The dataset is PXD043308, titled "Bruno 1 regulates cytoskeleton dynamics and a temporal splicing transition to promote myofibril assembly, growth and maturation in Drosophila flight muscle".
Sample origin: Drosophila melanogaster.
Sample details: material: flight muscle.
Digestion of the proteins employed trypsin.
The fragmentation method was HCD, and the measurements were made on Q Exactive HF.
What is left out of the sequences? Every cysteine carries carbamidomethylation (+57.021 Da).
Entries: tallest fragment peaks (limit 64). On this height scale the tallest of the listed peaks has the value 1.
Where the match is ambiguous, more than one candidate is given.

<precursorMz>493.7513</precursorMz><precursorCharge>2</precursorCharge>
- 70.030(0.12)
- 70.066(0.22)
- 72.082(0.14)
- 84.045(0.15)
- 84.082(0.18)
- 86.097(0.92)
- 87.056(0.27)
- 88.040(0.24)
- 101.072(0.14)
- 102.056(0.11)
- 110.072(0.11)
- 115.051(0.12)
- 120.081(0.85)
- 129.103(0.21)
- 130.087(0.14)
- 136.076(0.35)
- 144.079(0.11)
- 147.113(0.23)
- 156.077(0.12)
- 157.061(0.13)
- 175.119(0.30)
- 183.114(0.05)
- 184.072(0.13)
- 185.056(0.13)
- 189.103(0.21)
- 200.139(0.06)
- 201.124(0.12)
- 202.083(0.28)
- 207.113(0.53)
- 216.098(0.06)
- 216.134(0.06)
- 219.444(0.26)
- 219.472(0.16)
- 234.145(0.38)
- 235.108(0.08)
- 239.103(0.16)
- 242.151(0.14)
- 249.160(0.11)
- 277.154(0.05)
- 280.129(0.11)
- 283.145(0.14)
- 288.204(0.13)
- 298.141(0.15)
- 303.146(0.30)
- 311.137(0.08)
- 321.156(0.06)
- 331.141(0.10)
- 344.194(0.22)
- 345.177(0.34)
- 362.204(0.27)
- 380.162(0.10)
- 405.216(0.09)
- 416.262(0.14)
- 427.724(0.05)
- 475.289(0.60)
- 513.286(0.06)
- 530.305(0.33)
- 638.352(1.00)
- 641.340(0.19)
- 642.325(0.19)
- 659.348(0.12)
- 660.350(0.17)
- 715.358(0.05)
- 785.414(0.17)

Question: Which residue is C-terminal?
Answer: Lysine (K)

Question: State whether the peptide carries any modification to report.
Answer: Negative.

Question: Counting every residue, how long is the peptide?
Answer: 9 residues in total.

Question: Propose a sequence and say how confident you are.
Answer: GGSFYIQSK
Posterior probability: 99%

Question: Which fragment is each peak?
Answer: 84.045 = immonium Q-NH3, 84.082 = immonium K-NH3, 86.097 = immonium L/I, 87.056 = a2, 101.072 = immonium Q, 115.051 = b2, 120.081 = immonium F, 129.103 = y1-H2O, 130.087 = y1-NH3, 136.076 = immonium Y, 147.113 = y1, 184.072 = b3-H2O, 202.083 = b3, 207.113 = SF-CO internal, 216.098 = QS internal, 216.134 = y2-H2O, 234.145 = y2, 235.108 = SF internal, 242.151 = IQ internal, 249.160 = YI-CO internal, 277.154 = YI internal, 331.141 = b4-H2O, 344.194 = y3-H2O, 345.177 = y3-NH3, 362.204 = y3, 405.216 = YIQ internal, 427.724 = y7-H2O++, 475.289 = y4, 638.352 = y5, 785.414 = y6

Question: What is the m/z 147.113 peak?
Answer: You are looking at y1 at m/z 147.113, which corresponds to the last residue (K), charge 1+.

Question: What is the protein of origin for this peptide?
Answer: Mitochondrial import inner membrane translocase subunit Tim16 (blp, Q9VF08), residues 92 to 100; it is shared, with other genes numbering 3.

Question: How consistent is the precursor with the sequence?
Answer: m/z calculated: 493.7507. Resulting error: +1.2 ppm.